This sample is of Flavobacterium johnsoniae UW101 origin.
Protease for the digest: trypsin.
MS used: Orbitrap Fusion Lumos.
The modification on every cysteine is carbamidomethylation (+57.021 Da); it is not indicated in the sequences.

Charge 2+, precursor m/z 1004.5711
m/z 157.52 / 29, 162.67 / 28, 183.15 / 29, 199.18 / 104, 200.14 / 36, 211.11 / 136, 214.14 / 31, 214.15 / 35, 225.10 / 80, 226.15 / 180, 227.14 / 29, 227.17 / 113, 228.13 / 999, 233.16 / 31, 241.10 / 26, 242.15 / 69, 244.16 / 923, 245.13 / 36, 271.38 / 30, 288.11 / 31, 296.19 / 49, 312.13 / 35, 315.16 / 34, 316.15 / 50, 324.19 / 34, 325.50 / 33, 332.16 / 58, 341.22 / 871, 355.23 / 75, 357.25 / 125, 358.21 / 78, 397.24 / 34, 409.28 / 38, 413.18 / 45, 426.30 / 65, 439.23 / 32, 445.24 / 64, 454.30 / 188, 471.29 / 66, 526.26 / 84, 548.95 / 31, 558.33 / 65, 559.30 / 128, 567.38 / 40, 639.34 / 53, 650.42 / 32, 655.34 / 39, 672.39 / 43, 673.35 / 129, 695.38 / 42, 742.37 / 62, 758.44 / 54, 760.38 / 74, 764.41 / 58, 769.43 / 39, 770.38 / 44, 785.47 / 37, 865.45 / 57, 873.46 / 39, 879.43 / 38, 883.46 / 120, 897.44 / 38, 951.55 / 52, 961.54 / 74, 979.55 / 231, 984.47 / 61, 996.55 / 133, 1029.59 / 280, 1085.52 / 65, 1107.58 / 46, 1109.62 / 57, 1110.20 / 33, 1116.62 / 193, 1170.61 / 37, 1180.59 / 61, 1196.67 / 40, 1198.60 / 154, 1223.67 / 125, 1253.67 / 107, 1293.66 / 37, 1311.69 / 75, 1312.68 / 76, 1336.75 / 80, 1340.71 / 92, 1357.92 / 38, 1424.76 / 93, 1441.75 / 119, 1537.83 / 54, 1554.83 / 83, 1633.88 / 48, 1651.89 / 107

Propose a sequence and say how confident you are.
- VQLILTSHSPFLISDLPK | confident, 99%

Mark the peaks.
199.18 -> internal LI-CO, 200.14 -> a(2), 211.11 -> b(2)-NH3, 214.15 -> internal QL-CO, 225.10 -> internal SH, 226.15 -> y(2)-H2O, 227.14 -> y(2)-NH3, 227.17 -> internal LI, 228.13 -> b(2), 242.15 -> internal QL, 244.16 -> y(2), 245.13 -> internal PF, 312.13 -> internal SHS, 316.15 -> internal ISD, 324.19 -> b(3)-NH3, 332.16 -> internal SPF, 341.22 -> b(3), 355.23 -> internal QLI, 357.25 -> y(3), 358.21 -> internal PFL, 413.18 -> internal TSHS, 426.30 -> a(4), 439.23 -> internal LTSH, 445.24 -> internal SPFL, 454.30 -> b(4), 471.29 -> internal PFLI, 558.33 -> internal PFLIS, 559.30 -> y(5), 567.38 -> b(5), 650.42 -> b(6)-H2O, 672.39 -> y(6), 673.35 -> internal PFLISD, 785.47 -> y(7), 951.55 -> a(9), 961.54 -> b(9)-H2O, 979.55 -> b(9), 1029.59 -> y(9), 1116.62 -> y(10), 1223.67 -> b(11), 1253.67 -> y(11), 1336.75 -> b(12), 1340.71 -> y(12), 1441.75 -> y(13), 1554.83 -> y(14), 1633.88 -> b(15)-H2O, 1651.89 -> b(15)